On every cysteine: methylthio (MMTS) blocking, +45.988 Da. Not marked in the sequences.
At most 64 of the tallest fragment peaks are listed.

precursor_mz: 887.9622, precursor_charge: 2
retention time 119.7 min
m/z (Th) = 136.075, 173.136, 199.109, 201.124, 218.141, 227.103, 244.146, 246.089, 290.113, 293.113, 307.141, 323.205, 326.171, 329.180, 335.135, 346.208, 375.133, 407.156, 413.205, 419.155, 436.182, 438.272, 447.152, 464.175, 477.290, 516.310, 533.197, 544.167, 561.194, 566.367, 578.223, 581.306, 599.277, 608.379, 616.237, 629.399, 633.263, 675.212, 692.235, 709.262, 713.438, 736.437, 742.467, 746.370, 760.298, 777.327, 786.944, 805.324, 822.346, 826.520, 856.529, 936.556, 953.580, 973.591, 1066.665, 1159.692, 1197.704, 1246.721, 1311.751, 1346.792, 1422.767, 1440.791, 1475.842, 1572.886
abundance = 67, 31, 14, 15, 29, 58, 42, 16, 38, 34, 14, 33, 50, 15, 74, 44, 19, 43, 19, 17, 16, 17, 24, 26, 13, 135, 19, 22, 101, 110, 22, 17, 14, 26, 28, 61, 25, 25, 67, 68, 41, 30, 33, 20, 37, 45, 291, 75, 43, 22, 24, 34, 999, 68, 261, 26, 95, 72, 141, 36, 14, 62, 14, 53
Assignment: GNYENMLPNLLGLQAK (about even, 50%) / GNYENMLPNLLGIQAK (about even, 50%)
The sequence fits with Ile and with Leu.
Precursor neutral mass: 1773.910 Da
Peak labels for the first candidate: 346.208 [y3]; 516.310 [y5]; 629.399 [y6]; 856.529 [y8]; 953.580 [y9]; 477.290 [y9 2+]; 1066.665 [y10]; 1197.704 [y11]; 1311.751 [y12]; 1440.791 [y13]; 335.135 [b3]; 464.175 [b4]; 578.223 [b5]; 709.262 [b6]; 822.346 [b7]; 201.124 [y2-NH3]; 329.180 [y3-NH3]; 936.556 [y9-NH3]; 1422.767 [y13-H2O]; 447.152 [b4-NH3]; 561.194 [b5-NH3]; 692.235 [b6-NH3]; 805.324 [b7-NH3]; 307.141 [a3]; 436.182 [a4]; 246.089 [internal NM]; 293.113 [internal YE]; 375.133 [internal ENM]; 407.156 [internal NYE]; 438.272 [internal LPNL]; 608.379 [internal PNLLGL]; 136.075 [imm(Y)]

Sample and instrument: Proteins were subjected to digestion with trypsin. Instrument of acquisition: LTQ Orbitrap Elite.